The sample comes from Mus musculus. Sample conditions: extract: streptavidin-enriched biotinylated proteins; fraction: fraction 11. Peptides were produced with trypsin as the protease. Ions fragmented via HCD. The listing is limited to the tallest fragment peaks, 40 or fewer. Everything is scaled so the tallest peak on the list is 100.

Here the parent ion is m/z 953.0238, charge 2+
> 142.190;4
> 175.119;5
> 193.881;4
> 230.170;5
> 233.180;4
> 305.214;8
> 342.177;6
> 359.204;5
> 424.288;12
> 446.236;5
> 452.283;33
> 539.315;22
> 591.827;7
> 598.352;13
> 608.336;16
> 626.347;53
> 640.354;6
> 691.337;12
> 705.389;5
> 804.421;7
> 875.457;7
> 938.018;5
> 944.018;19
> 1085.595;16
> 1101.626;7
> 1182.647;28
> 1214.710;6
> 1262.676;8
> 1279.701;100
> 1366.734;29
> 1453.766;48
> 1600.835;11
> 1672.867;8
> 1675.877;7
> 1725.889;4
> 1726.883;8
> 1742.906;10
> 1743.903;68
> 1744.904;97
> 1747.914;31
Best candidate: [+304.2071]-FSSPPPLAIGTSSPSR
Confidence in the match: 99%
Modified residues: a TMTpro tag on the N-terminus
Formula: C79[13C]7H138N20[15N]2O26
Precursor mass error: +0.1 ppm
Matched intensity: 64%
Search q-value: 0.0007
Taxon: Mus musculus
Measured neutral mass: 1904.033 Da
Marked peaks: y(1) 175.119 | whole tag 305.214 | y(3)-NH3 342.177 | y(3) 359.204 | a(1) 424.288 | y(4) 446.236 | b(1) 452.283 | b(2) 539.315 | y(12)^2 591.827 | a(3) 598.352 | b(3)-H2O 608.336 | b(3) 626.347 | y(13)^2 640.354 | y(7) 691.337 | b(4)-H2O 705.389 | y(8) 804.421 | y(9) 875.457 | precursor-H2O^2 944.018 | y(11) 1085.595 | b(8) 1101.626 | y(12) 1182.647 | b(9) 1214.710 | y(13)-NH3 1262.676 | y(13) 1279.701 | y(14) 1366.734 | y(15) 1453.766